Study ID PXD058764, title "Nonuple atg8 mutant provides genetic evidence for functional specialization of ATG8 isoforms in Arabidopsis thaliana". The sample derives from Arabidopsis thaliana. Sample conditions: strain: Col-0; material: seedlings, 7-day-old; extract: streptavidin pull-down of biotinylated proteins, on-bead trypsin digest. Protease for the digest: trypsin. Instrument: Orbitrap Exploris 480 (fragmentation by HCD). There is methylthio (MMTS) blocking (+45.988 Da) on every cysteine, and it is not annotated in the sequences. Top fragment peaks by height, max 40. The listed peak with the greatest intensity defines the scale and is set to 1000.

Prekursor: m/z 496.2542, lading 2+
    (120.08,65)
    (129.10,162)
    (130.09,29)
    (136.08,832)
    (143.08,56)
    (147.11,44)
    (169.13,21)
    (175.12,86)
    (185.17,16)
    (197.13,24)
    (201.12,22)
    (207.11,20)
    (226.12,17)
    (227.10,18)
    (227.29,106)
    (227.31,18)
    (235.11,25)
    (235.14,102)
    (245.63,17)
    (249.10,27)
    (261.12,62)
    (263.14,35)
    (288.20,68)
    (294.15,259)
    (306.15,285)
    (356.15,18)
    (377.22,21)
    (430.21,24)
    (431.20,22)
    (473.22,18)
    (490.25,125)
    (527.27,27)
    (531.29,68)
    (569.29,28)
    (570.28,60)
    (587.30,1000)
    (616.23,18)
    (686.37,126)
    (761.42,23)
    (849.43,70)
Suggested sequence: AAYVPPSMR
Reliability: almost certain, 99%
Other contenders: none found
Error: -1.9 ppm | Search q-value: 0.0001 | Observed mass: 990.494 Da
Peak identities: 136.08 immonium Y; 143.08 b2; 169.13 int(VP-CO); 175.12 y1; 197.13 int(VP); 207.11 int(AY-CO); 235.11 int(AY); 235.14 int(YV-CO); 245.63 y4^2; 263.14 int(YV); 294.15 y5^2; 306.15 b3; 473.22 y4-NH3; 490.25 y4; 569.29 y5-H2O; 570.28 y5-NH3; 587.30 y5; 686.37 y6; 849.43 y7